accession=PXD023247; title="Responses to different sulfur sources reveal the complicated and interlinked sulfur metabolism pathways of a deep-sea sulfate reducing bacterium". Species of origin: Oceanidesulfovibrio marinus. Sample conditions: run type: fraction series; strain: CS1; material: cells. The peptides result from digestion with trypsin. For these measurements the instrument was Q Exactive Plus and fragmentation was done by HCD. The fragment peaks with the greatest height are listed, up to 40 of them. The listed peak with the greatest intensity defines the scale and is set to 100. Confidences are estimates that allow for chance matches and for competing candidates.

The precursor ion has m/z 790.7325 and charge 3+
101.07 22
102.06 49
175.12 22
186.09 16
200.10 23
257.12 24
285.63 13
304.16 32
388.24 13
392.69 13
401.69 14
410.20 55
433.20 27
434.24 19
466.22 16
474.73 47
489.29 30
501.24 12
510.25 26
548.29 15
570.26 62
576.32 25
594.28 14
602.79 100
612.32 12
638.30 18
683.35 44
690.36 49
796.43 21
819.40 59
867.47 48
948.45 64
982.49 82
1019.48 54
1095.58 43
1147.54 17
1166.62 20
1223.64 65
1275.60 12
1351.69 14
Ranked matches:
1. (+229.16)-SATSNEEAQGAIDALLHEER (almost certain, 99%)
Mods: a TMT 6/10/11-plex tag on the N-terminus
Elemental formula: C95[13C]4H161N28[15N]O38
Precursor error: +4.0 ppm
Explained intensity: 76%
Backbone bonds with an ion: 18 of 19
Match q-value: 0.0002
From protein: Acetate--CoA ligase (acs, A0ABX6NGL9)
Location: 14-33
Species: Oceanidesulfovibrio marinus
Observed mass: 2369.176 Da
Ions assigned:
  175.12 y1
  304.16 y2
  433.20 y3
  570.26 y4
  285.63 y4++
  683.35 y5
  796.43 y6
  867.47 y7
  434.24 y7++
  982.49 y8
  1095.58 y9
  548.29 y9++
  1166.62 y10
  1223.64 y11
  612.32 y11++
  1351.69 y12
  388.24 b2
  489.29 b3
  576.32 b4
  690.36 b5
  819.40 b6
  948.45 b7
  1019.48 b8
  1147.54 b9
  1275.60 b11
  186.09 int(QG)
  200.10 int(AQ)
  257.12 int(AQG)
  101.07 Imm-Q
  102.06 Imm-E